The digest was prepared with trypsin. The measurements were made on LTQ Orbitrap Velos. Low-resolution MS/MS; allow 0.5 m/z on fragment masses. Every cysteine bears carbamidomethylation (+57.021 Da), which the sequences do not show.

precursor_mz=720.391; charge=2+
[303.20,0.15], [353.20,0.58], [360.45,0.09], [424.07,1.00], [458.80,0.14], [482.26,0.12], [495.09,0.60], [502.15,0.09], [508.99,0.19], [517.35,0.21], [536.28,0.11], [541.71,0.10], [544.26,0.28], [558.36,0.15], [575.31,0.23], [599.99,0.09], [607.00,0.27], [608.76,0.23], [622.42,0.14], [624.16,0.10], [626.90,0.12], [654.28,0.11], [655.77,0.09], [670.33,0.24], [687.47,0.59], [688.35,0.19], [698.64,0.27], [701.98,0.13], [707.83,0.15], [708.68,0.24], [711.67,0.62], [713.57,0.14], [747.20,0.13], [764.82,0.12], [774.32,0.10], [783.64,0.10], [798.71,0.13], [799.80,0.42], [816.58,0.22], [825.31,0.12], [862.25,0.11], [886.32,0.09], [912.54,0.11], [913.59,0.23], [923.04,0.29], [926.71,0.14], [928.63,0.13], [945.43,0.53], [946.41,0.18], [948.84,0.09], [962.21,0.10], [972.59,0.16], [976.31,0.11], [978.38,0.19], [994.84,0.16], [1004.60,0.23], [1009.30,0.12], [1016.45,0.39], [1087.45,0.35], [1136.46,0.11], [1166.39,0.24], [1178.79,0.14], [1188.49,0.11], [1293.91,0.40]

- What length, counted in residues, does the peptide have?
  Number of residues: 13.

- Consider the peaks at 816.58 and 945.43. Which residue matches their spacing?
  Gap 128.85: glutamate (E), residue mass 129.04.

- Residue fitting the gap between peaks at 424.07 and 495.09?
  The distance between the peaks is 71.02, which fits the residue mass of alanine (A), 71.04.

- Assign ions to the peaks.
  {"517.35": "y4", "687.47": "y6 +AV", "816.58": "y7 +E", "945.43": "y8 +E", "1016.45": "y9 +A", "508.99": "y9 2+", "1087.45": "y10 +A", "544.26": "y10 2+", "353.20": "b3 +(-17.03)-QLQ", "424.07": "b4 +A", "495.09": "b5 +A", "624.16": "b6 +E", "670.33": "y6-NH3", "711.67": "parent-H2O 2+", "688.35": "y6 isotope", "946.41": "y8 isotope"}

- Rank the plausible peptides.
  (-17.03)-QLQAAEEAVEKLK
Probability correct: 0.99

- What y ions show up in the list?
  y4, y6, y7, y8, y9 and y10.

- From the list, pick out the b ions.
  b3, b4, b5 and b6.

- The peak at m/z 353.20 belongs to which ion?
  At m/z 353.20: b3, corresponding to the first 3 residues (QLQ), charge 1+.